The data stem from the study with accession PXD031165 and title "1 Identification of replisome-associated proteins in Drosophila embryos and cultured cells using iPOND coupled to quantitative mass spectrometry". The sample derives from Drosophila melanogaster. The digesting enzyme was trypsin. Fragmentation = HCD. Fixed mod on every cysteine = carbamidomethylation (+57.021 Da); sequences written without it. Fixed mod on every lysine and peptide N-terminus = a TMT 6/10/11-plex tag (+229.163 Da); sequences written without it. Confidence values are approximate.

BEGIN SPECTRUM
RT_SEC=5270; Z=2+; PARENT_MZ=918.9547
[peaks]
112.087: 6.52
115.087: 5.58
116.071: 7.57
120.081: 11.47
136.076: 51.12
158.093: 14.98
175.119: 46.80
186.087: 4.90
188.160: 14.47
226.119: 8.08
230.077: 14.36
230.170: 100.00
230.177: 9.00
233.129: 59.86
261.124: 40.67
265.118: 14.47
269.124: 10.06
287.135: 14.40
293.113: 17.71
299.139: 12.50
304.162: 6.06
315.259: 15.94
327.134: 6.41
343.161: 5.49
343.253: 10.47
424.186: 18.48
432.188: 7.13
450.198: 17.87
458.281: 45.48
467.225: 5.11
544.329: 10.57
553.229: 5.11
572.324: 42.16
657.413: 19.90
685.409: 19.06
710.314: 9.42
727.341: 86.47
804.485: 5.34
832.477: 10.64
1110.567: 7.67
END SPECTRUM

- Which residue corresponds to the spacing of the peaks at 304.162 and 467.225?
  The residue mass of tyrosine (Y) is 163.063, which matches the gap of 163.063.

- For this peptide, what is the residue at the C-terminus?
  That is arginine (R).

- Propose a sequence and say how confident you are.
  IDNIFYDPYYER (0.99)

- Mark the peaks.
  175.119 [y1 +R], 304.162 [y2 +E], 467.225 [y3 +Y], 727.341 [y5 +PY], 343.253 [b1 +I], 458.281 [b2 +D], 572.324 [b3 +N], 685.409 [b4 +I], 832.477 [b5 +F], 1110.567 [b7 +YD], 158.093 [y1-NH3], 287.135 [y2-NH3], 450.198 [y3-NH3], 710.314 [y5-NH3], 315.259 [a1], 544.329 [a3], 657.413 [a4], 804.485 [a5], 230.077 [int. DN], 233.129 [int. PY-CO], 261.124 [int. PY], 265.118 [int. YE-CO], 293.113 [int. YE], 299.139 [int. YY-CO], 327.134 [int. YY], 343.161 [int. DNI], 424.186 [int. PYY], 553.229 [int. PYYE], 112.087 [R-NH3 immonium], 120.081 [F immonium], 136.076 [Y immonium], 230.170 [cleaved tag]

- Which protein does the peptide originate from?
  Without children, isoform B (woc, A8JRE3), residues 1498 to 1509 (not unique: other genes encoding it, 1).

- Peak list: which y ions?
  y1, y2, y3 and y5.

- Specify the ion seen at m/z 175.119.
  The signal at m/z 175.119 is annotated y1: the last residue (R), charge 1+.